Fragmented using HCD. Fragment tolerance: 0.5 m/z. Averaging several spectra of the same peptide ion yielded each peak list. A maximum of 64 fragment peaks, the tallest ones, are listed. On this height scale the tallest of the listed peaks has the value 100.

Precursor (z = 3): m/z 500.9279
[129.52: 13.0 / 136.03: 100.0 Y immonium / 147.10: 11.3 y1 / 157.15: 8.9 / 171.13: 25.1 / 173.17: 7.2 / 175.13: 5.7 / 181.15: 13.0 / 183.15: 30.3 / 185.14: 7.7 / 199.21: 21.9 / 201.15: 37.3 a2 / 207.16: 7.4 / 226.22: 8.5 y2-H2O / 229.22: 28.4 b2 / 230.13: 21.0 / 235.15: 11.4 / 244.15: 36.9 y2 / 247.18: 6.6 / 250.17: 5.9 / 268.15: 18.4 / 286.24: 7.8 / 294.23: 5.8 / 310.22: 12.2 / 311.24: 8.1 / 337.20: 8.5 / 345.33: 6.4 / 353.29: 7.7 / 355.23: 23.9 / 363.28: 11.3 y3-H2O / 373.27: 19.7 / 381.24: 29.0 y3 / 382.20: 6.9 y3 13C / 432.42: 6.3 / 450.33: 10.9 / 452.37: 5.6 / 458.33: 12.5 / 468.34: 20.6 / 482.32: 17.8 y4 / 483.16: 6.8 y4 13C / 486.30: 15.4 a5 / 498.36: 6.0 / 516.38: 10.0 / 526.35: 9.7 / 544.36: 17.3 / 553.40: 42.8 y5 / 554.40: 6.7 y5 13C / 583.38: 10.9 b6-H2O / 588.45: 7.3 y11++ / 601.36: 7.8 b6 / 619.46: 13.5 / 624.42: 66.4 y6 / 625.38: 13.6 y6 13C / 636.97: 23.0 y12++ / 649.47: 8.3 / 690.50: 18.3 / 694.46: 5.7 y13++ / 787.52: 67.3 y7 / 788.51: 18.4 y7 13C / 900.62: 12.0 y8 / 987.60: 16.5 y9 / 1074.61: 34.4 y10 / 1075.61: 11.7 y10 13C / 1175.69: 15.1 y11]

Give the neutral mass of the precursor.
Multiplying (m/z − 1.00728) by 3 gives a neutral mass of 1499.762 Da.

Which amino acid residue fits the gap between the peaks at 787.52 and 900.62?
They sit 113.10 apart, and that matches leucine or isoleucine (L/I) (residue mass 113.08).

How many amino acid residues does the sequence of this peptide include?
A total of 14 residues.

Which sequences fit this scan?
  IDPTSSIYAATHPK, 99%

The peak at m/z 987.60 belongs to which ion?
At m/z 987.60: y9, corresponding to the last 9 residues (SIYAATHPK), charge 1+.

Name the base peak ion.
The ion Y immonium gives the peak at m/z 136.03; it corresponds to the immonium ion of tyrosine.